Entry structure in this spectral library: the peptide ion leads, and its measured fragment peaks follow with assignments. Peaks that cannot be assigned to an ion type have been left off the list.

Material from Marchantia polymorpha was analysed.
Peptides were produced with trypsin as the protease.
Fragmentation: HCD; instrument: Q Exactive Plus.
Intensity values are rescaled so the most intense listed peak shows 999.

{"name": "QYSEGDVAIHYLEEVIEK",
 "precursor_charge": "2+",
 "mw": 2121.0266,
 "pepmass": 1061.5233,
 "peaks": {"101.071": [44, "a1"], "102.055": [36, "imm. E"], "129.102": [84, "y1-H2O"], "130.086": [61, "y1-NH3"], "136.075": [37, "imm. Y"], "147.112": [140, "y1"], "217.081": [38, "SE internal"], "258.144": [149, "y2-H2O"], "264.134": [165, "a2"], "275.102": [34, "b2-NH3"], "276.155": [176, "y2"], "292.128": [122, "b2"], "379.160": [47, "b3"], "389.129": [48, "SEGD internal"], "389.238": [186, "y3"], "488.307": [98, "y4"], "490.190": [39, "b4-H2O"], "617.348": [45, "y5"], "662.234": [65, "b6-H2O"], "663.223": [111, "b6-NH3"], "680.244": [35, "b6"], "721.897": [53, "y12^2+"], "746.383": [48, "y6"], "762.286": [77, "b7-NH3"], "808.862": [96, "b14-H2O^2+"], "817.862": [51, "b14^2+"], "833.334": [78, "b8-NH3"], "850.354": [34, "b8"], "858.397": [82, "b15-H2O^2+"], "859.466": [49, "y7"], "915.949": [88, "y16^2+"], "945.420": [36, "b9-H2O"], "979.459": [39, "b17-H2O^2+"], "997.491": [66, "y17^2+"], "1022.538": [124, "y8"], "1052.516": [356, "prec-H2O^2+"], "1053.009": [999, "prec-NH3^2+"], "1083.468": [53, "b10-NH3"], "1159.597": [314, "y9"], "1272.666": [74, "y10"], "1343.724": [157, "y11"], "1614.827": [80, "y14"], "1830.898": [90, "y16"]}}
Probability: 99%